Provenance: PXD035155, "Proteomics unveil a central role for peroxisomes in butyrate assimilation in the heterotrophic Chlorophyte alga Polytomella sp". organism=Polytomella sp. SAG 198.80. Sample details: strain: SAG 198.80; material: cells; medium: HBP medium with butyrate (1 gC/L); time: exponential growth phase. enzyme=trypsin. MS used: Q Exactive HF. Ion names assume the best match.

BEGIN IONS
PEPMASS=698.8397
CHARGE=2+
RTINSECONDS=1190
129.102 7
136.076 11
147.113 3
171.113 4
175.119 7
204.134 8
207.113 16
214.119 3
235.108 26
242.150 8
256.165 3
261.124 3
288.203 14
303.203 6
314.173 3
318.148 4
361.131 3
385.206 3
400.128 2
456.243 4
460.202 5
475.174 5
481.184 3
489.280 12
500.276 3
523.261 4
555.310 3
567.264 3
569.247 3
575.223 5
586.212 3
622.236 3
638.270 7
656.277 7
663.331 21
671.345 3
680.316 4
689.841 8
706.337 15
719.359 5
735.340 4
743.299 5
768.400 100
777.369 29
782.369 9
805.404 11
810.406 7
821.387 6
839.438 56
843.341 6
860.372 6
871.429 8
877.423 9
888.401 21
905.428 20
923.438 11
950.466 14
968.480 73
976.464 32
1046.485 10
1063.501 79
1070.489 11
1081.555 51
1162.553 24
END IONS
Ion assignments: 147.113: y_1 +K, 204.134: y_2 +G, 303.203: y_3 +V, 489.280: y_4 +W, 663.331: y_5 +C[Propionamide], 777.369: y_6 +N, 905.428: y_7 +Q, 976.464: y_8 +A, 1063.501: y_9 +S, 1162.553: y_10 +V, 235.108: b_2 +YA, 129.102: y_1-H2O, 888.401: y_7-NH3, 1046.485: y_9-NH3, 207.113: a_2, 689.841: parent-H2O^2, 460.202: int(C[Propionamide]WV), 475.174: int(NC[Propionamide]W), 136.076: imm(Y)
Peptide candidates:
* YAVSAQNC[Propionamide]WVGK	90%
PTMs: propionamide on C8 | Elemental formula: C62H93N17O18S | Monoisotopic mass: 1395.6605 Da | Error: +3.1 ppm | Explained intensity: 40% | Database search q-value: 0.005 | Source protein: Plastid triose phosphate isomerase (A6XGS7) | Residues: 93-104